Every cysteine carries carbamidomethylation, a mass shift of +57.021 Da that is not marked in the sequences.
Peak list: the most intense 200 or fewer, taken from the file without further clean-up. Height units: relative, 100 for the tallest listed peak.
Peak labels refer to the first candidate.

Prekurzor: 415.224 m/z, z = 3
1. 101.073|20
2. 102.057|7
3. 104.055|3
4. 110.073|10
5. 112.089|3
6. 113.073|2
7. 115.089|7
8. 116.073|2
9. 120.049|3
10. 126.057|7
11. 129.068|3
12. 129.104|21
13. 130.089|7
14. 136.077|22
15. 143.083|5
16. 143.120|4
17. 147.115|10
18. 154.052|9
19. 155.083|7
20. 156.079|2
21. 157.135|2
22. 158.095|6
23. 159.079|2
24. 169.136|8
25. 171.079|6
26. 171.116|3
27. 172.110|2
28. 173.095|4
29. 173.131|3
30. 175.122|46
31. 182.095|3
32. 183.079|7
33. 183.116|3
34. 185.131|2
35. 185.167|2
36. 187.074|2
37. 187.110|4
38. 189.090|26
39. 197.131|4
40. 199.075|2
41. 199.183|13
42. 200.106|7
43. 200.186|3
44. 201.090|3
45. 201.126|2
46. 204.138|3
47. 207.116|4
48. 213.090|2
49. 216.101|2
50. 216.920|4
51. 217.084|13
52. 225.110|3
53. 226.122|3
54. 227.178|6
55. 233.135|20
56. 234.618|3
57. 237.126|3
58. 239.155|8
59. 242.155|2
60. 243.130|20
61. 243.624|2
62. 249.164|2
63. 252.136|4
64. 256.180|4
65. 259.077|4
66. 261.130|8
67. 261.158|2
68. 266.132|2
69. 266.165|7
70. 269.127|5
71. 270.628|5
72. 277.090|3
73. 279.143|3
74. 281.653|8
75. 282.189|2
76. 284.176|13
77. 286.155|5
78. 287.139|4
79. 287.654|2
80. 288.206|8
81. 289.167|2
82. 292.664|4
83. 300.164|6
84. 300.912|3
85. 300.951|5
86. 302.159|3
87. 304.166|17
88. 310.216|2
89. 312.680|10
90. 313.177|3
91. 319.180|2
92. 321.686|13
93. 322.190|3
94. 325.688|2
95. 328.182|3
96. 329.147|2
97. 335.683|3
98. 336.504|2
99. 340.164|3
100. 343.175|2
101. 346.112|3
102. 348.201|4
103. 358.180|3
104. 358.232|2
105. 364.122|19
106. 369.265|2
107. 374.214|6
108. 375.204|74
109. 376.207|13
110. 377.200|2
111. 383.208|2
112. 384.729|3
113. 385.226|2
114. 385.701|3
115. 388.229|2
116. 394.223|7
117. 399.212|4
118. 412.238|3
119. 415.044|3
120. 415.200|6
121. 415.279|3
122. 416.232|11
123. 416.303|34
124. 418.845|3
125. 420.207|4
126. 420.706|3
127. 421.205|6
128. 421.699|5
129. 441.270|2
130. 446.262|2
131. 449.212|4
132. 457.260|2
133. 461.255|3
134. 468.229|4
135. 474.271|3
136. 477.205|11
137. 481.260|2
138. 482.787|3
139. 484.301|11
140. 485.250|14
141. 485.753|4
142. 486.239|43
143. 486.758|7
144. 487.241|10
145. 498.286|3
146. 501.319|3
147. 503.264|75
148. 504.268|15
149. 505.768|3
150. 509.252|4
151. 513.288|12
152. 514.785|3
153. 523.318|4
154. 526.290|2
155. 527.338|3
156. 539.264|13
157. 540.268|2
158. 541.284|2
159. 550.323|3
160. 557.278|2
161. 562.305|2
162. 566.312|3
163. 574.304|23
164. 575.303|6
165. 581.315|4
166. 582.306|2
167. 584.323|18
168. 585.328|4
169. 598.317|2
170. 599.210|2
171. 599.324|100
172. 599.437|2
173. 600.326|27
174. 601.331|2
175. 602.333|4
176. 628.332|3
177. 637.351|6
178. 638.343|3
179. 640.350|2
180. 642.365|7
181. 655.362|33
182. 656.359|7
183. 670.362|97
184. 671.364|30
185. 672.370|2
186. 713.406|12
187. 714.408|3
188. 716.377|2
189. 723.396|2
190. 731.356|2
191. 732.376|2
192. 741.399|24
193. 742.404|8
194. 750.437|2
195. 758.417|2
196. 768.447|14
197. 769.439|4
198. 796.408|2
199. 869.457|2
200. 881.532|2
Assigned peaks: 175.122 -> y1, 304.166 -> y2, 375.204 -> y3, 503.264 -> y4, 252.136 -> y4++, 574.304 -> y5, 287.654 -> y5++, 256.180 -> b2, 369.265 -> b3, 599.324 -> b5, 300.164 -> b5++, 670.362 -> b6, 335.683 -> b6++, 741.399 -> b7, 869.457 -> b8, 158.095 -> y1-NH3, 286.155 -> y2-H2O, 287.139 -> y2-NH3, 358.180 -> y3-NH3, 485.250 -> y4-H2O, 486.239 -> y4-NH3, 243.130 -> y4-H2O++, 243.624 -> y4-NH3++, 557.278 -> y5-NH3, 279.143 -> y5-NH3++, 239.155 -> b2-NH3, 581.315 -> b5-H2O, 642.365 -> a6, 713.406 -> a7, 115.089 -> internal AA-CO, 143.083 -> internal AA, 159.079 -> internal DA-CO, 172.110 -> internal AQ-CO, 173.095 -> internal AE-CO, 183.079 -> internal AE-H2O, 187.074 -> internal DA, 200.106 -> internal AQ, 201.090 -> internal AE, 385.226 -> internal RID, 101.073 -> Imm-Q, 102.057 -> Imm-E, 112.089 -> Imm-R-NH3, 376.207 -> y3 isotope, 487.241 -> y4-NH3 isotope, 504.268 -> y4 isotope, 575.303 -> y5 isotope, 600.326 -> b5 isotope, 601.331 -> b5 2nd isotope, 671.364 -> b6 isotope, 672.370 -> b6 2nd isotope, 714.408 -> a7 isotope, 742.404 -> b7 isotope
Shortlist:
1) VRIDDAAQAER [firm, 99%]
Mods: none
Elemental formula: C50H86N18O19
Explained intensity: 51%
Cleavages seen: 8 of 10
Observed mass: 1242.650 Da
Another precursor seems to contribute: SEM[+15.9949]IIAATQHK/3 at m/z 415.55, with 147.115 -> y1, 217.084 -> b2, 284.176 -> y2, 364.122 -> b3, 412.238 -> y3, 477.205 -> b4, 513.288 -> y4, 584.323 -> y5, 655.362 -> y6, 768.447 -> y7, 881.532 -> y8

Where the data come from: Recorded for this sample: material: bacterial cells; medium: meat simulation medium; time: exponential growth phase. The proteins underwent trypsin digestion. The mass spectrometer used was Q Exactive HF-X, with HCD as the fragmentation method.